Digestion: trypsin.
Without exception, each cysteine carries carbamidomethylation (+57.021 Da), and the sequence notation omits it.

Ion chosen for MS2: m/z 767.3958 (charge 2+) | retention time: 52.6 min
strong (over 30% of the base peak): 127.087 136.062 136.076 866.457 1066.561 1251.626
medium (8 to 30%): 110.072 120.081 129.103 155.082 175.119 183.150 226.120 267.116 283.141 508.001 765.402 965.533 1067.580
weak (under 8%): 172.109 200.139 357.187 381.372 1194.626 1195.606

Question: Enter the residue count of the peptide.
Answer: It has 13 residues.

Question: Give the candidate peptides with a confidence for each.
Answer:
#1 GPQGQTVTWYQLR (very high, 99%)

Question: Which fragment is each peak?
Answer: {"175.119": "y1", "765.402": "y5", "866.457": "y6", "965.533": "y7", "1066.561": "y8", "1194.626": "y9", "1251.626": "y10", "155.082": "b2", "283.141": "b3", "127.087": "a2", "226.120": "internal-PQ", "136.076": "imm. Y"}

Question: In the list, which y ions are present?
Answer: y1, y5, y6, y7, y8, y9 and y10.

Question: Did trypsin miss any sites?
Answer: None present.

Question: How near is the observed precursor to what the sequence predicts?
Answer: The calculated m/z equals 767.3941; accordingly, the error equals +2.3 ppm.

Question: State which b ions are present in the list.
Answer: b2 and b3.